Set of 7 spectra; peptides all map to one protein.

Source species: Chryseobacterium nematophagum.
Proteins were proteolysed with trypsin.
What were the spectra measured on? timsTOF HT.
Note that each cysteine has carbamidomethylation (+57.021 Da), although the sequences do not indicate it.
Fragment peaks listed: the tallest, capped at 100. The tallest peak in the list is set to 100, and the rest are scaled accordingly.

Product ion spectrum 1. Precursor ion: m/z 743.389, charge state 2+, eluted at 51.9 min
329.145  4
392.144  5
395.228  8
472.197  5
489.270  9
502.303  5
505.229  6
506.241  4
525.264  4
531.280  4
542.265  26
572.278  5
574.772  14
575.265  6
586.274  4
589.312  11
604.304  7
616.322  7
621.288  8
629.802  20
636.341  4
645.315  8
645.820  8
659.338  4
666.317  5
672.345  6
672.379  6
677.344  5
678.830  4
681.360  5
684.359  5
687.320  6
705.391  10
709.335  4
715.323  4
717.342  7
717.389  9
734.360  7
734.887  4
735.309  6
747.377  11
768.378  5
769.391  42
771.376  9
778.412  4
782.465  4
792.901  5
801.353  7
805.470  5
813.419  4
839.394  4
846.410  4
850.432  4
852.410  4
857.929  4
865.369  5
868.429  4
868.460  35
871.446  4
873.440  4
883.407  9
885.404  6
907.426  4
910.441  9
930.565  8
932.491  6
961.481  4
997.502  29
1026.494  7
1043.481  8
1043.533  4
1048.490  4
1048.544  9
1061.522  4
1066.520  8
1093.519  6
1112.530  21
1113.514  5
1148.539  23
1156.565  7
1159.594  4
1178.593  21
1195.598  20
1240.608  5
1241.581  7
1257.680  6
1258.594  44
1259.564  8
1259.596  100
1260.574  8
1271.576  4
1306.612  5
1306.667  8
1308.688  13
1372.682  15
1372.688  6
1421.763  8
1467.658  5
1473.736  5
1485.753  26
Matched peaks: 1259.596 [y10] | 769.391 [y6] | 868.460 [y7] | 997.502 [y8] | 542.265 [y4] | 1112.530 [y9] | 1195.598 [y10-CH4SO] | 1372.682 [y11] | 1308.688 [y11-CH4SO] | 705.391 [y6-CH4SO] | 489.270 [b4] | 395.228 [y3] | 1241.581 [y10-H2O] | 505.229 [internal-LFDE] | 392.144 [internal-FDE] | 813.419 [b7-H2O]
Possible sequences:
1. ILFDEVNIM[+15.9949]FTK | confident

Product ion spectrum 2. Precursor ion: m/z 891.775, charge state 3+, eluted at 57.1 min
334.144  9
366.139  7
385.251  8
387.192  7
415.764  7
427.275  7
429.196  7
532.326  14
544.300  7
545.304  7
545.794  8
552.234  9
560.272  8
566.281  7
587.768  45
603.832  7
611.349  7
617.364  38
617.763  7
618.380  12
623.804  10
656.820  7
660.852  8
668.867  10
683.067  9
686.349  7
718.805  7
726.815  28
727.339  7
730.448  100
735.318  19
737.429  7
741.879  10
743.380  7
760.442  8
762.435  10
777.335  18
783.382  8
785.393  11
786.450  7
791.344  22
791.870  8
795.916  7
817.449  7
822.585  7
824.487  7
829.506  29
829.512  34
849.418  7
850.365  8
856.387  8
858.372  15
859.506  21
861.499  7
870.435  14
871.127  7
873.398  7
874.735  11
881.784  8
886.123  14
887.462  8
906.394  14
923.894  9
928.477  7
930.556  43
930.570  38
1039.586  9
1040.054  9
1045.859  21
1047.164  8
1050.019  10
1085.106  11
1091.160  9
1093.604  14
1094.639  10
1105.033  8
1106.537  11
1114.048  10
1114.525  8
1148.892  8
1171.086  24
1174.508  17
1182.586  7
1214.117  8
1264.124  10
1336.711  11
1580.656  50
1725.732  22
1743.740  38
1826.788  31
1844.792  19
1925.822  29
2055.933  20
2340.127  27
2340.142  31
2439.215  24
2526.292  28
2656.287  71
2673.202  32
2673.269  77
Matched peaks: 730.448 [y6] | 1580.656 [b13] | 587.768 [b10++] | 930.556 [y8] | 617.364 [y5] | 1743.740 [b14] | 829.512 [y7] | 2340.142 [y19] | 1826.788 [b15-H2O] | 1925.822 [b16-H2O] | 2526.292 [y21] | 726.815 [b12++] | 2439.215 [y20] | 1725.732 [b14-H2O] | 1844.792 [b15] | 1174.508 [b10] | 1093.604 [y9] | 870.435 [p-CH4SO+++] | 1336.711 [y11] | 741.879 [y12-NH3++] | 668.867 [y11++] | 1114.048 [y18++] | 334.144 [b3] | 1105.033 [y18-H2O++] | 611.349 [y10++]
Possible sequences:
1. M[+15.9949]SVLEQDHFAYDQYTVLETVLR | confident

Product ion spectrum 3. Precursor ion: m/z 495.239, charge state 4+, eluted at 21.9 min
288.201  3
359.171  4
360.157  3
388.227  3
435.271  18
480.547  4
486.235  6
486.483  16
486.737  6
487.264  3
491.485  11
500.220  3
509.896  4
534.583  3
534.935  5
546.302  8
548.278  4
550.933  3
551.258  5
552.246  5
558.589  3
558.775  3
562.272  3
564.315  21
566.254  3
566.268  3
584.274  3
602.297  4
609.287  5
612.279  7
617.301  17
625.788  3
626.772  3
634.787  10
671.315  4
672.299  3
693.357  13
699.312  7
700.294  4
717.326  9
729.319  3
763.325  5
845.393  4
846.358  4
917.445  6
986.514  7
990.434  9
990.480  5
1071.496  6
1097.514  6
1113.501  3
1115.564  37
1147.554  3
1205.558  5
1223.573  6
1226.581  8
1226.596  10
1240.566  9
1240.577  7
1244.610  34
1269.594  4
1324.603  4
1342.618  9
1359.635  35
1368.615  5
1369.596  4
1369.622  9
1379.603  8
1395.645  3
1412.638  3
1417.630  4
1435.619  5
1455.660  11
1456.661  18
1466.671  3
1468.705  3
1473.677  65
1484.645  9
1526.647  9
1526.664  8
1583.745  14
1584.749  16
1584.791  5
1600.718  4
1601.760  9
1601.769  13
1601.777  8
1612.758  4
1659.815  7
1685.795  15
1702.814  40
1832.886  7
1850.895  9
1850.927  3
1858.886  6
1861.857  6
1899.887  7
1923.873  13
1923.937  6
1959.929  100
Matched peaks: 1473.677 [y11] | 1702.814 [y13] | 1115.564 [y8] | 1359.635 [y10] | 1244.610 [y9] | 564.315 [y4] | 435.271 [y3] | 1456.661 [y11-NH3] | 617.301 [y14+++] | 1584.749 [y12-NH3] | 1685.795 [y13-NH3] | 1583.745 [y12-H2O] | 1601.769 [y12] | 693.357 [y5] | 1455.660 [y11-H2O] | 634.787 [b10-NH3++] | 1226.596 [y9-H2O] | 717.326 [b6-NH3] | 1526.647 [b12-NH3] | 1342.618 [y10-NH3] | 546.302 [y4-H2O] | 986.514 [y7] | 699.312 [b11-NH3++] | 671.315 [y10-H2O++] | 846.358 [b7-NH3] | 359.171 [b3-H2O] | 602.297 [b5-NH3] | 566.254 [b9-NH3++] | 288.201 [y2] | 360.157 [b3-NH3] | 487.264 [b4-H2O]
Possible sequences:
1. QFTKNDEERHEEFIR | confident

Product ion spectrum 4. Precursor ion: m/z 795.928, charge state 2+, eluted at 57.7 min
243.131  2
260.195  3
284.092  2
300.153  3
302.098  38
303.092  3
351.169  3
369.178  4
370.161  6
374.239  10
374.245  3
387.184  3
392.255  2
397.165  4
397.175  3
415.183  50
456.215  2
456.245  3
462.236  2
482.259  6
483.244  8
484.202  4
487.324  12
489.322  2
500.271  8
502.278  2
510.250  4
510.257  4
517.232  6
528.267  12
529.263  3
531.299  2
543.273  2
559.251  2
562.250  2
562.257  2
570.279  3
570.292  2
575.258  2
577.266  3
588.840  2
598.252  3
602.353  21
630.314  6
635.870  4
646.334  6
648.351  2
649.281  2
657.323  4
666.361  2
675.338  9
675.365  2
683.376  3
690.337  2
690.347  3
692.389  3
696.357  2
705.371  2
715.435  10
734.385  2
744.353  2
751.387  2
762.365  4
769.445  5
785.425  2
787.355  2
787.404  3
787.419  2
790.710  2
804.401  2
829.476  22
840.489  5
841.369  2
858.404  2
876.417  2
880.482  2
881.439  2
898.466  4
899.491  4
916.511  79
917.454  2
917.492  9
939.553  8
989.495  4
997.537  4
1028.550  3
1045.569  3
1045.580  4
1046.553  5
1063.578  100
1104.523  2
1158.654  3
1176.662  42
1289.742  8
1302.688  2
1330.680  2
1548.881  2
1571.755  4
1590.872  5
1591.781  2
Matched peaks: 1063.578 [y9] | 916.511 [y8] | 415.183 [b4] | 1176.662 [y10] | 302.098 [b3] | 829.476 [y7] | 602.353 [y5] | 528.267 [b5] | 487.324 [y4] | 715.435 [y6] | 374.239 [y3] | 675.338 [b6] | 500.271 [a5] | 1289.742 [y11] | 1046.553 [y9-NH3] | 762.365 [b7] | 657.323 [b6-H2O] | 989.495 [b9] | 510.257 [b5-H2O] | 899.491 [y8-NH3] | 300.153 [internal-GEL] | 374.245 [internal-LLF] | 456.245 [internal-NIDL] | 397.175 [b4-H2O] | 1045.569 [y9-H2O] | 260.195 [y2] | 787.404 [p-NH3++] | 1158.654 [y10-H2O] | 462.236 [internal-LFSN] | 858.404 [b8-H2O] | 744.353 [b7-H2O] | 876.417 [b8] | 588.840 [y10++] | 1104.523 [b10]
Possible sequences:
1. DGELLFSNIDLNLK | confident

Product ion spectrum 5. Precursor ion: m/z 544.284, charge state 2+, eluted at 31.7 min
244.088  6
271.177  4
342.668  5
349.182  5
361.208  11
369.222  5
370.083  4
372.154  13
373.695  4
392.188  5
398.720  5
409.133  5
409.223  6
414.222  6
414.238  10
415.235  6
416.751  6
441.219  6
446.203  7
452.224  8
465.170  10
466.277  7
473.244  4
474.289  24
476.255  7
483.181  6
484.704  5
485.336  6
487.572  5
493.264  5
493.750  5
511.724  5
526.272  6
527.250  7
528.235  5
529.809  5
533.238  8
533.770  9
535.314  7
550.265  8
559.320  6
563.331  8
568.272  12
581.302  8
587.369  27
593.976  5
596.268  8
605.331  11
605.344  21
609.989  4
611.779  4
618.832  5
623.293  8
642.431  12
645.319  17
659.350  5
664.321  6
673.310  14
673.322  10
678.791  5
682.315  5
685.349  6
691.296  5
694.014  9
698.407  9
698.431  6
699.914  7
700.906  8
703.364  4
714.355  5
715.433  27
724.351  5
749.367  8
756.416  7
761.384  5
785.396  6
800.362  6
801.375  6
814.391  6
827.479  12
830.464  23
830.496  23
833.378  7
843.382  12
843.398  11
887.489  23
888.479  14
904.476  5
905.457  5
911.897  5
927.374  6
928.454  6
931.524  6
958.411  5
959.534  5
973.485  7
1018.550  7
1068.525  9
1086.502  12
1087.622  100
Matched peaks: 587.369 [y5] | 715.433 [y6] | 474.289 [y4] | 887.489 [y8] | 830.464 [y7] | 361.208 [y3] | 698.407 [y6-NH3] | 596.268 [b6-H2O] | 483.181 [b5-H2O]
Possible sequences:
1. EAGDQILDVK | confident

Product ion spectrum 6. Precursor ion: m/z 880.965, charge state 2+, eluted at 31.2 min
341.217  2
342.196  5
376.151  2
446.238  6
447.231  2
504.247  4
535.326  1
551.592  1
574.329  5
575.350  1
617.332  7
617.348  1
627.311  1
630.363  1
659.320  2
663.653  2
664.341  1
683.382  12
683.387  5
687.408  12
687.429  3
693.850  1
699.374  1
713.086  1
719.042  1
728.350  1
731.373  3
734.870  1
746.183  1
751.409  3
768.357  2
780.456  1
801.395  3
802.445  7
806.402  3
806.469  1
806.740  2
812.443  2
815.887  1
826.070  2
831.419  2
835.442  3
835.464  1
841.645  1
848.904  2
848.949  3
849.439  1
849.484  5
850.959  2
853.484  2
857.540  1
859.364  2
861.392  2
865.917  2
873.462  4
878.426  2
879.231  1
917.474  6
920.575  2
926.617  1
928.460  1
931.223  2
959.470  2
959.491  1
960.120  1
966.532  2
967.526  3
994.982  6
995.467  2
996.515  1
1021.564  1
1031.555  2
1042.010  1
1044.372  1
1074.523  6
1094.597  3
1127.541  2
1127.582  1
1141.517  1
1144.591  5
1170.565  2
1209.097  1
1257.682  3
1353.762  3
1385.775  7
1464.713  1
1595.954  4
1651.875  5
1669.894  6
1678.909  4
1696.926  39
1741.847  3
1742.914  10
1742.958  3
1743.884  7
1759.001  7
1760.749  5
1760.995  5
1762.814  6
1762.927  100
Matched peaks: 687.408 [y6] | 802.445 [y7] | 617.332 [b5] | 1385.775 [y12] | 446.238 [y4] | 1074.523 [b9] | 917.474 [y8] | 574.329 [y5] | 1144.591 [y10] | 504.247 [b4] | 731.373 [b6] | 1257.682 [y11] | 376.151 [b3] | 1170.565 [b10-NH3] | 780.456 [b7-CH4SO] | 1127.582 [y10-NH3] | 959.491 [b8]
Possible sequences:
1. M[+15.9949]IDKLNIDDIKPSSR | confident

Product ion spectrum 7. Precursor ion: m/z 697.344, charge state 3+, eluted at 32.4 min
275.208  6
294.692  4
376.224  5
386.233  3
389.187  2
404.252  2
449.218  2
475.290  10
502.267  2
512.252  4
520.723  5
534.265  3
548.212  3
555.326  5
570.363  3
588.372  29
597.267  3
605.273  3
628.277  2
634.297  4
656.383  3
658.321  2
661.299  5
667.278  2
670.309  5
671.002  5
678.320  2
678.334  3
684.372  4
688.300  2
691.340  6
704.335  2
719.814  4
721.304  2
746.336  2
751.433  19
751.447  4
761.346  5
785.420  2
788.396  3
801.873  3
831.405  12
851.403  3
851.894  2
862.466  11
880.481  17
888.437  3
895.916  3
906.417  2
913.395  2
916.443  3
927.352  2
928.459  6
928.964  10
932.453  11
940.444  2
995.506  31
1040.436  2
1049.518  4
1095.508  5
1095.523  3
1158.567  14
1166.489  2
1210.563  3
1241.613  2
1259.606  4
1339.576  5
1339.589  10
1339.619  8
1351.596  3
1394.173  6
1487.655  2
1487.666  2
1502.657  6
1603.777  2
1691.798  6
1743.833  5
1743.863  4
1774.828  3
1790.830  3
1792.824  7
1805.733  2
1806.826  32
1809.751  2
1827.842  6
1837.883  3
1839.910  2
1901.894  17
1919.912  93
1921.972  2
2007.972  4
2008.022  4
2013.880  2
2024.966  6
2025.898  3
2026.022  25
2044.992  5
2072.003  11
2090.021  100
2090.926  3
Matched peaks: 2090.021 [p] | 1919.912 [y15] | 1806.826 [y14] | 995.506 [y8] | 588.372 [y5] | 751.433 [y6] | 880.481 [y7] | 1901.894 [y15-H2O] | 1158.567 [y9] | 831.405 [b7] | 862.466 [y7-H2O] | 932.453 [b8] | 475.290 [y4] | 1339.589 [b11] | 1502.657 [b12] | 275.208 [y2] | 1691.798 [y13] | 691.340 [p-H2O+++] | 661.299 [b11-H2O++] | 1095.508 [b9] | 555.326 [b5] | 376.224 [y6++] | 684.372 [b6] | 1259.606 [y10] | 294.692 [y5++] | 570.363 [y5-H2O] | 678.334 [y16+++] | 548.212 [internal-DREM[+15.9949]] | 597.267 [b10-NH3++] | 404.252 [y3] | 1241.613 [y10-H2O]
Possible sequences:
1. GIIDREM[+15.9949]TYDEYLAEKK | confident

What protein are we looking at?
Probable ATP-binding protein YbiT (D1631_01175, A0A3M7LGC0).

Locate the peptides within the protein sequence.
ILFDEVNIMFTK (15-26), MSVLEQDHFAYDQYTVLETVLR (66-87), MIDKLNIDDIKPSSR (288-302), EAGDQILDVK (314-323), DGELLFSNIDLNLK (330-343), QFTKNDEERHEEFIR (407-421), GIIDREMTYDEYLAEKK (514-530).

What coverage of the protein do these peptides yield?
Residues covered: 105; residues in the protein: 540; coverage: 19%.